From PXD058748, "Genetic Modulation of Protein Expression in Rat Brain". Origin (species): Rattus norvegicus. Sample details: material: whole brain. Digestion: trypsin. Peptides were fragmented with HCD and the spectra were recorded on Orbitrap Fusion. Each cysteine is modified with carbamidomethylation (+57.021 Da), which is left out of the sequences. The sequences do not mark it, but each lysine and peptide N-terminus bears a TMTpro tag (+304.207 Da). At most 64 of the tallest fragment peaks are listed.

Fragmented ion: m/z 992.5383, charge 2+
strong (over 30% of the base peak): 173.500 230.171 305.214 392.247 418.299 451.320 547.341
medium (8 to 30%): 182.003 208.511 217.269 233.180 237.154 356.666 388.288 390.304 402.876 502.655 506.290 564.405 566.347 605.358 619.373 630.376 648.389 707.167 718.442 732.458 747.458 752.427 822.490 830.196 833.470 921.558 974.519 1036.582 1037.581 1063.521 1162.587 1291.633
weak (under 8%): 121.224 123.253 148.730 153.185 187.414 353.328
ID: SNVIDDDVEEIK (99%)
Modified residues: only the fixed ones | Molecular formula: C73[13C]14H144N16[15N]4O31 | Mass error: -1.9 ppm | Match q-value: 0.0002 | Protein match: Signal transducing adapter molecule 2 (Stam2, Q5XHY7) | Protein's organism: Rattus norvegicus | Observed mass: 1983.062 Da | Order not shown by the fragments: none
Fragment matches: y1 (451.320), y2 (564.405), y4 (822.490), y5 (921.558), y6 (1036.582), b1 (392.247), b2 (506.290), b3 (605.358), b4 (718.442), b5 (833.470), b7 (1063.521), b8 (1162.587), b9 (1291.633), whole tag (305.214), y6 isotope (1037.581)